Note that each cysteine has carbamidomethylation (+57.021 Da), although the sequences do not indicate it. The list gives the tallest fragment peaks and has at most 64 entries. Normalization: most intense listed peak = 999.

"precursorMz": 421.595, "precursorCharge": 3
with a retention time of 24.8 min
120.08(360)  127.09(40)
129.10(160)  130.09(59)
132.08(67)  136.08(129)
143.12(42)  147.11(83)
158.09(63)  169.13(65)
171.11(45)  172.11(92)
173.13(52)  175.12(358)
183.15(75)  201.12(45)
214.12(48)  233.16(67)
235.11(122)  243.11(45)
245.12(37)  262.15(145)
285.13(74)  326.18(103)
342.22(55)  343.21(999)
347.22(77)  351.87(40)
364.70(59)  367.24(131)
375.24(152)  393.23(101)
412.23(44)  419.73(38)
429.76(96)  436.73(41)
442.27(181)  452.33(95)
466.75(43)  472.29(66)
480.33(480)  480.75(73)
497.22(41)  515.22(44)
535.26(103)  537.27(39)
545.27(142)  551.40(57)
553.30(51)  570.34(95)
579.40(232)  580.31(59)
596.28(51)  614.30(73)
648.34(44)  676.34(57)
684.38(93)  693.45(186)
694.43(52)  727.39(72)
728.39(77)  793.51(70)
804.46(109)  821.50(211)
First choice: RPLIVNQVPAR
Conf.: 99%
Modified residues: none
Explained intensity: 52%
Backbone bonds with an ion: 7 of 10
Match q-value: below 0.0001
Source protein: PolyA-specific ribonuclease subunit panl-2 (panl-2, P53015)
Protein's organism: Caenorhabditis elegans
Observed mass: 1261.763 Da
Order taken from the database: R1-L3, P9-A10
Annotated peaks: y1 +R (175.12) | y3 +PA (343.21) | y3(2+) (172.11) | y4 +V (442.27) | y5 +Q (570.34) | y6 +N (684.38) | b3 +RPL (367.24) | b4 +I (480.33) | b5 +V (579.40) | b6 +N (693.45) | b6(2+) (347.22) | b7 +Q (821.50) | y1-17 (158.09) | y3-17 (326.18) | y5-17 (553.30) | b7-17 (804.46) | a4 (452.33) | a5 (551.40) | int. VN (214.12) | int. NQ (243.11)

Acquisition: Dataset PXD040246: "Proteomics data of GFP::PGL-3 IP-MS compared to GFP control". The sample under study is from Caenorhabditis elegans. Experimental condition: material: embryos; treatment: heat stress (26 °C); extract: GFP-Trap immunoprecipitation. Digested with trypsin. Run on Orbitrap Exploris 480, fragmented with HCD.